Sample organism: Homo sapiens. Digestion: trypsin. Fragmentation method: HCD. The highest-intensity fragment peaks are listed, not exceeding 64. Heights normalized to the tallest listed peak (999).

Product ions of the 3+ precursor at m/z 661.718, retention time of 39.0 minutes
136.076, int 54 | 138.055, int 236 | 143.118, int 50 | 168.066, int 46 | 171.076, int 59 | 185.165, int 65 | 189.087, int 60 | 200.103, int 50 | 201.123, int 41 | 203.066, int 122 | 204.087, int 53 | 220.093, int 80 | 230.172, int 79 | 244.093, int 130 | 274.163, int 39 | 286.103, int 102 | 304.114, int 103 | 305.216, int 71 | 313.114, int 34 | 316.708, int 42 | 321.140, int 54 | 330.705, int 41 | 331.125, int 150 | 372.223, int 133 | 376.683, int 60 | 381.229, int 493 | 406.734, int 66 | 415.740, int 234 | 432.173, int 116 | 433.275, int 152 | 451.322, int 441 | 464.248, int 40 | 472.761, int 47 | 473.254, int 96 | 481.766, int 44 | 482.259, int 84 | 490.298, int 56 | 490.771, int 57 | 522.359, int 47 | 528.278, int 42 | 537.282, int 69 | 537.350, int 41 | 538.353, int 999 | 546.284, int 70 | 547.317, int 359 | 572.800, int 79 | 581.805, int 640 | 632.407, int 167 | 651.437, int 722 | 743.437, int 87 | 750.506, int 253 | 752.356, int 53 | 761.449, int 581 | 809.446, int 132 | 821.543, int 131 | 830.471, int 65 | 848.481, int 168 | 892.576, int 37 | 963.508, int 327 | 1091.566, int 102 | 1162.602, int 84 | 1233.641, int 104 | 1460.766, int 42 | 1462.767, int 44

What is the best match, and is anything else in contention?
[+304.2071]-QGGITSDQAAVISK[+304.2071]
P(correct): 0.99

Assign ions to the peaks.
int. TS-H2O at 171.076, int. TS at 189.087, int. QA at 200.103, int. IS at 201.123, int. SD at 203.066, int. DQ at 244.093, int. TSD-H2O at 286.103, int. TSD at 304.114, tag ion at 305.216, int. SDQ-H2O at 313.114, int. SDQ at 331.125, int. TSDQ at 432.173, b_1 at 433.275, y_1 at 451.322, b_2 at 490.298, y_2 at 538.353, b_3 at 547.317, y_3 at 651.437, b_5-H2O at 743.437, y_4 at 750.506, b_5 at 761.449, y_5 at 821.543, b_6-H2O at 830.471, b_6 at 848.481, y_6 at 892.576, b_7 at 963.508, b_8 at 1091.566, b_9 at 1162.602, b_10 at 1233.641

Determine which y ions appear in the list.
y1, y2, y3, y4, y5 and y6.

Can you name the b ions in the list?
b1, b2, b3, b5, b6, b7, b8, b9 and b10.

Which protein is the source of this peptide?
COMM domain-containing protein 1 (COMMD1, Q8N668), residues 83 to 96.